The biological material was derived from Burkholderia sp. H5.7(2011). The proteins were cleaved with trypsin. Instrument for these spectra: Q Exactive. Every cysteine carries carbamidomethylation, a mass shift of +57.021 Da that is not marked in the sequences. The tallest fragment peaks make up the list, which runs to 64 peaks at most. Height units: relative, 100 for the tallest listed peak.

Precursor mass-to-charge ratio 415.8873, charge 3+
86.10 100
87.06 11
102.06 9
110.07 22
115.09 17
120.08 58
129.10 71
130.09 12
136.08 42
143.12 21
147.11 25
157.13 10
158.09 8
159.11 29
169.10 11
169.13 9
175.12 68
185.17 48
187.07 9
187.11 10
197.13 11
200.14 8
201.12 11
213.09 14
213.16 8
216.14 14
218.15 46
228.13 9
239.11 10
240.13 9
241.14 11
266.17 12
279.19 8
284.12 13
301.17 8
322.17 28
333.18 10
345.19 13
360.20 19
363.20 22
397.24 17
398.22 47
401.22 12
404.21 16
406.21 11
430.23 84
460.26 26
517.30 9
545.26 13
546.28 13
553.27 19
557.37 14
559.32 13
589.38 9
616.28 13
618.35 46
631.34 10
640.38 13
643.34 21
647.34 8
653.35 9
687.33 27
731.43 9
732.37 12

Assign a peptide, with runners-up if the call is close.
SKFPVAADPDAK
Assignment confidence: 99%

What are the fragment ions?
147.11: y1
218.15: y2
333.18: y3
430.23: y4
545.26: y5
687.33: y7
216.14: b2
363.20: b3
460.26: b4
559.32: b5
129.10: y1-H2O
130.09: y1-NH3
200.14: y2-H2O
201.12: y2-NH3
345.19: b3-H2O
284.12: internal ADP
120.08: Imm-F

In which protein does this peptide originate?
thioredoxin-dependent peroxiredoxin (WT26_09270, A0A1B4PWC4, Burkholderia cepacia), residues 114 to 125; number of other genes with the same peptide: 6.

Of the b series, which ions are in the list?
b2, b3, b4 and b5.

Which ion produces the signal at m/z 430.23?
The signal at m/z 430.23 corresponds to y4, namely the last 4 residues (PDAK), charge 1+.

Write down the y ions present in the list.
y1, y2, y3, y4, y5 and y7.